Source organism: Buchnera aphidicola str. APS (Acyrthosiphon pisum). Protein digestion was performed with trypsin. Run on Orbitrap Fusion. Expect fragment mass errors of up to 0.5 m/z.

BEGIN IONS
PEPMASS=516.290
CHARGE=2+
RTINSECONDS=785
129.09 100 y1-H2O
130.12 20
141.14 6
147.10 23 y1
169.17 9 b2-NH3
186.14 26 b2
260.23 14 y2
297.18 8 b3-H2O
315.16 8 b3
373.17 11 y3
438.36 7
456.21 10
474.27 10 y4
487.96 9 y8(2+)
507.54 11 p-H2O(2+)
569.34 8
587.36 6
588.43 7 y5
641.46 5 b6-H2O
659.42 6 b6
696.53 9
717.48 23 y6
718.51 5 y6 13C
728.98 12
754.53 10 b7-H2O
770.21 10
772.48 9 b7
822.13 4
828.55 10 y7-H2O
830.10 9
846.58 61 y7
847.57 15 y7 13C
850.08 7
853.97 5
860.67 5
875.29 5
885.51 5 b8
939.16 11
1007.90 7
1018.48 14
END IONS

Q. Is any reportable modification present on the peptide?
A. None.

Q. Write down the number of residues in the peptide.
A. Residue count: 9.

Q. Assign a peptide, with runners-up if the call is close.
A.
* GKEENTLLK (prob. 99%)

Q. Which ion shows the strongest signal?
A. m/z 129.09 is y1-H2O: the last residue (K), charge 1+ after loss of water.